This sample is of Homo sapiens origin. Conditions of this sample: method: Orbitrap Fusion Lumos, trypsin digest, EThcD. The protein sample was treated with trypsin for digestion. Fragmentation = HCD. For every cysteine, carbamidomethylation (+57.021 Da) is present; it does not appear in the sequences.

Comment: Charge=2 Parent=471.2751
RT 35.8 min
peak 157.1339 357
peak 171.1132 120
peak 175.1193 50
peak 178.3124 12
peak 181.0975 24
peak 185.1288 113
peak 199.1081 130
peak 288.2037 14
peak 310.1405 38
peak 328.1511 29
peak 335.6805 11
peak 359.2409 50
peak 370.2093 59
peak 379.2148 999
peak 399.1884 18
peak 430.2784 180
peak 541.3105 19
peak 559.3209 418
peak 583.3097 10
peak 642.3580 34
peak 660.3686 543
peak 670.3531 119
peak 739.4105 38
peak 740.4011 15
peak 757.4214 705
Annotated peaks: y1 175.1193, y2 288.2037, y3 359.2409, y4 430.2784, y5 559.3209, y6 660.3686, y7 757.4214, y7++ 379.2148, b2 185.1288, b6 583.3097, y5-H2O 541.3105, y6-H2O 642.3580, y7-H2O 739.4105, y7-NH3 740.4011, y7-H2O++ 370.2093, a2 157.1339, int PT-CO 171.1132, int PT-H2O 181.0975, int PT 199.1081, int PTE-H2O 310.1405, int PTE 328.1511, int PTEA 399.1884
Best candidate: ALPTEAALR
Probability correct: 0.99
Other candidates: none
Modifications: none; Error: +1.6 ppm; Matched intensity: 97%; Backbone bonds with an ion: 7 of 8; Taxon: Homo sapiens; Measured neutral mass: 940.536 Da